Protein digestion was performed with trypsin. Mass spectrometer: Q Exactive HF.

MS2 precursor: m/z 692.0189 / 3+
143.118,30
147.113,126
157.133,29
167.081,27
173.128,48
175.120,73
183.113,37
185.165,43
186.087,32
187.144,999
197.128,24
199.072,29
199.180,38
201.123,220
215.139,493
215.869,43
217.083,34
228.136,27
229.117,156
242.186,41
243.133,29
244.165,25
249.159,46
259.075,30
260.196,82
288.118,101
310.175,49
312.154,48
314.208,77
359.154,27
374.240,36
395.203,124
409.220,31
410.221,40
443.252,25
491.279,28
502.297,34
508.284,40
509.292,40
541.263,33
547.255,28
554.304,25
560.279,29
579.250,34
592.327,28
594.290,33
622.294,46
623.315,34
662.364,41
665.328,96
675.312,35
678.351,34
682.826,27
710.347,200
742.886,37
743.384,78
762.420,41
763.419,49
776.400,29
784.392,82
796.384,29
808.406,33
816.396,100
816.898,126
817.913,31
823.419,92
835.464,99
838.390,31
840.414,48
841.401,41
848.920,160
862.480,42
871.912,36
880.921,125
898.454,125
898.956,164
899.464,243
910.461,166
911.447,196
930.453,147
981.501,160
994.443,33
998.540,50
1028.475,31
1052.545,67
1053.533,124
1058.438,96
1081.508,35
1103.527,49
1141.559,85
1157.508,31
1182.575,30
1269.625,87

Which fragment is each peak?
147.113 (y1); 187.144 (a2); 197.128 (b2-H2O); 215.139 (b2); 242.186 (y2-H2O); 260.196 (y2); 314.208 (b3); 374.240 (y3); 443.252 (b4); 502.297 (y4); 678.351 (y12(2+)); 742.886 (y13(2+)); 762.420 (y6); 816.396 (y14(2+)); 816.898 (y14(2+) M+1); 848.920 (y15-CH4SO(2+)); 871.912 (y15-H2O(2+)); 880.921 (y15(2+)); 898.454 (y16-CH4SO(2+)); 898.956 (y16-CH4SO(2+) M+1); 899.464 (y7); 930.453 (y16(2+)); 981.501 (y8-NH3); 998.540 (y8)

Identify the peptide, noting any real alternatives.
{"TIVEM(ox)ENSGVVHM(ox)LQNLK": 0.90}

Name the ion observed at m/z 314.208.
The identity of the m/z 314.208 peak is b3: the first 3 residues (TIV), charge 1+.

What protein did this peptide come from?
Cullin family profile domain-containing protein (100123007, A0A7M7HA55), residues 294 to 311.